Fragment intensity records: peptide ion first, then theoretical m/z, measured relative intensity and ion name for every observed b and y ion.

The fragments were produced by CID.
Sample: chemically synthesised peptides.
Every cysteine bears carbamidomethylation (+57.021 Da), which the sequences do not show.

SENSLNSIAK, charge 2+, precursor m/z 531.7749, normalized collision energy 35
217.082 29 b2
218.150 12 y2
331.234 10 y3
418.266 24 y4
423.738 20 y8²⁺
488.259 4 y9²⁺
645.393 30 y6
732.425 32 y7
845.400 5 b8
846.468 100 y8
916.437 7 b9

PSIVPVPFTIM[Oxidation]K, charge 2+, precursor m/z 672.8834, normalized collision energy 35
298.176 12 b3
397.245 24 b4
474.765 2 y8²⁺
494.297 1 b5
593.366 4 b6
752.401 8 y6
851.470 2 y7
948.522 100 y8
1047.591 10 y9
1160.675 3 y10

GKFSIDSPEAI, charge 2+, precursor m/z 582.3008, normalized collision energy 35
186.124 7 b2
203.139 10 y2
332.182 1 y3
333.192 4 b3
420.224 11 b4
429.234 50 y4
481.235 2 b9²⁺
516.266 100 y5
533.308 56 b5
631.293 38 y6
648.335 45 b6
735.367 40 b7
744.377 11 y7
831.409 5 y8
832.420 5 b8
961.463 38 b9
978.478 16 y9
1032.500 47 b10

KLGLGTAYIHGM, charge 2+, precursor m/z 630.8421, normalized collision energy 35
207.080 2 y2
242.186 4 b2
344.139 26 y3
412.292 6 b4
457.223 5 y4
459.276 1 b9²⁺
469.313 3 b5
481.742 2 y9²⁺
510.253 2 y10²⁺
527.806 100 b10²⁺
556.317 59 b11²⁺
566.795 8 y11²⁺
570.361 5 b6
620.286 10 y5
641.398 4 b7
691.323 6 y6
792.371 7 y7
804.461 12 b8
849.392 24 y8
917.545 74 b9
962.476 5 y9
1019.498 29 y10
1054.604 4 b10
1111.626 4 b11
1132.582 20 y11

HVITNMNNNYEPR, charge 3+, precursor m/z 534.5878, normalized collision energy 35
175.119 6 y1
237.135 6 b2
272.172 81 y2
282.642 2 y4²⁺
283.158 2 b5²⁺
339.664 6 y5²⁺
348.679 15 b6²⁺
350.219 13 b3
396.685 28 y6²⁺
401.214 60 y3
405.700 15 b7²⁺
451.266 9 b4
453.707 30 y7²⁺
462.721 43 b8²⁺
519.743 53 b9²⁺
564.278 64 y4
565.309 64 b5
576.249 2 y9²⁺
601.275 100 b10²⁺
626.772 4 y10²⁺
665.796 34 b11²⁺
678.321 34 y5
683.314 4 y11²⁺
696.350 36 b6
714.322 6 b12²⁺
792.363 26 y6
810.393 17 b7
906.406 13 y7
924.436 4 b8
1038.479 4 b9

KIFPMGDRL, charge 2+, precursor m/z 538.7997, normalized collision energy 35
230.629 14 y4²⁺
242.186 10 b2
243.657 2 b4²⁺
288.203 8 y2
344.676 12 y6²⁺
389.255 23 b3
395.202 2 b7²⁺
403.230 3 y3
418.210 32 y7²⁺
460.251 11 y4
473.252 40 b8²⁺
474.752 4 y8²⁺
486.307 7 b4
591.292 7 y5
617.348 2 b5
674.369 2 b6
688.345 100 y6
789.396 8 b7
835.413 97 y7
945.497 5 b8
948.497 43 y8

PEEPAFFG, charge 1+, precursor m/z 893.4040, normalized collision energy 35
356.145 23 b3
370.176 4 y3
453.198 4 b4
524.235 17 b5
538.266 86 y5
667.309 10 y6
671.304 89 b6
818.372 100 b7

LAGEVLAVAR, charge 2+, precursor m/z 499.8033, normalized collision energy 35
175.119 31 y1
185.128 28 b2
242.150 6 b3
246.156 28 y2
345.224 36 y3
371.193 35 b4
407.743 4 y8²⁺
416.262 61 y4
443.261 8 y9²⁺
470.261 51 b5
529.346 100 y5
583.345 33 b6
628.414 69 y6
654.382 19 b7
753.451 19 b8
757.457 7 y7
814.478 100 y8
824.488 7 b9
885.515 9 y9

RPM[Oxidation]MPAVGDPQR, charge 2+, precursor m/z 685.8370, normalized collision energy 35
254.161 1 b2
303.178 1 y2
371.696 4 y7²⁺
400.230 100 y3
401.197 21 b3
428.712 2 b8²⁺
486.225 2 b9²⁺
515.257 2 y4
532.237 2 b4
534.752 2 b10²⁺
572.279 9 y5
607.786 4 y11²⁺
629.290 4 b5
671.347 7 y6
799.395 2 b7
839.437 3 y8
856.417 2 b8
970.477 2 y9
971.444 88 b9
1117.513 2 y10
1196.555 3 b11
1214.566 2 y11

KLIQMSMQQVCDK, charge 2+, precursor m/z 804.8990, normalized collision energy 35
242.186 7 b2
262.140 7 y2
355.270 18 b3
416.725 2 b7²⁺
422.170 46 y3
454.702 2 y7²⁺
483.329 5 b4
498.218 1 y8²⁺
521.239 29 y4
544.783 3 b9²⁺
594.317 3 b10²⁺
614.369 19 b5
627.767 2 y10²⁺
649.297 19 y5
674.333 3 b11²⁺
684.309 13 y11²⁺
701.401 9 b6
731.846 7 b12²⁺
740.852 10 y12²⁺
777.356 24 y6
832.442 14 b7
908.396 32 y7
960.501 23 b8
995.428 100 y8
1088.559 26 b9
1126.469 86 y9
1187.628 52 b10
1254.528 57 y10
1347.658 16 b11
1367.612 51 y11
1462.685 25 b12
1480.696 29 y12

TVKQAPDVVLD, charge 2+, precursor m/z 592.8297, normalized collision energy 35
201.123 5 b2
247.129 32 y2
329.218 4 b3
346.197 12 y3
420.235 14 b8²⁺
445.266 2 y4
457.277 5 b4
469.769 73 b9²⁺
492.772 3 y9²⁺
526.311 100 b10²⁺
528.314 55 b5
542.306 1 y10²⁺
560.293 2 y5
625.367 3 b6
657.345 57 y6
728.383 6 y7
740.394 7 b7
839.462 43 b8
856.441 7 y8
938.531 96 b9
984.536 30 y9

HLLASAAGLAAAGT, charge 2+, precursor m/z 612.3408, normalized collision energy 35
248.124 2 y3
251.150 5 b2
319.161 5 y4
364.234 3 b3
390.198 9 y5
417.745 5 b9²⁺
435.271 4 b4
453.264 17 b10²⁺
488.782 58 b11²⁺
503.282 4 y6
522.303 3 b5
524.301 100 b12²⁺
552.812 83 b13²⁺
560.304 6 y7
593.341 6 b6
631.341 4 y8
664.378 10 b7
702.378 2 y9
721.399 4 b8
789.410 4 y10
834.483 26 b9
860.447 2 y11
905.520 18 b10
976.557 22 b11
1047.595 9 b12
1104.616 1 b13

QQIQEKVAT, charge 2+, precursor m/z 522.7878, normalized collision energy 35
191.103 22 y2
257.124 6 b2
290.171 3 y3
370.208 6 b3
394.729 6 y7²⁺
418.266 50 y4
427.740 12 b7²⁺
458.759 22 y8²⁺
463.259 100 b8²⁺
498.267 9 b4
547.309 25 y5
627.310 12 b5
675.367 19 y6
788.451 22 y7
854.473 9 b7
925.510 9 b8